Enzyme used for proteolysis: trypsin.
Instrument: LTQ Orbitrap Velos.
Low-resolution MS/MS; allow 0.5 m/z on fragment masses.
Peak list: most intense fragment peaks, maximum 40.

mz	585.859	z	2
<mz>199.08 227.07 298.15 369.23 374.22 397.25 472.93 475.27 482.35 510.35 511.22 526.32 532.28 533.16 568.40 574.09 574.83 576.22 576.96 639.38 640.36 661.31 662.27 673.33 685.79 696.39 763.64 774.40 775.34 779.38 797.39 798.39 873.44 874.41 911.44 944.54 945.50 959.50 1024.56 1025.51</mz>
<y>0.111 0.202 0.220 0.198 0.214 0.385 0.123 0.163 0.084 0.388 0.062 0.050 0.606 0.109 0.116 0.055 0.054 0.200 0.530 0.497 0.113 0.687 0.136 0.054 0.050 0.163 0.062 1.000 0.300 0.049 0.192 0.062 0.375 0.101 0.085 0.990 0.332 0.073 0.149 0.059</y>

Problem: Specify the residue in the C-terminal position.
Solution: It is lysine (K).

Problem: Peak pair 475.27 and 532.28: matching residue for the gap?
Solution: Delta = 57.01; match: glycine (G) (residue mass 57.02).

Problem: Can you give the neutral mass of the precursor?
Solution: In daltons, 1169.703, from (m/z − 1.00728) × 2.

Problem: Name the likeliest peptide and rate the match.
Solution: LLAVLEGTNLK
Estimated confidence: very high
Alternatives: n/a

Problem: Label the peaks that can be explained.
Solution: {"a2": 199.08, "b2": 227.07, "b3": 298.15, "a4": 369.23, "y3": 374.22, "b4": 397.25, "y9^2": 472.93, "y4": 475.27, "a5": 482.35, "b5": 510.35, "b5 M+1": 511.22, "y5": 532.28, "y5 M+1": 533.16, "precursor-18^2": 576.96, "b6": 639.38, "b6 M+1": 640.36, "y6": 661.31, "y6 M+1": 662.27, "b7": 696.39, "y7": 774.40, "y7 M+1": 775.34, "b8-18": 779.38, "b8": 797.39, "b8 M+1": 798.39, "y8": 873.44, "y8 M+1": 874.41, "b9": 911.44, "y9": 944.54, "y9 M+1": 945.50, "b10": 1024.56, "b10 M+1": 1025.51}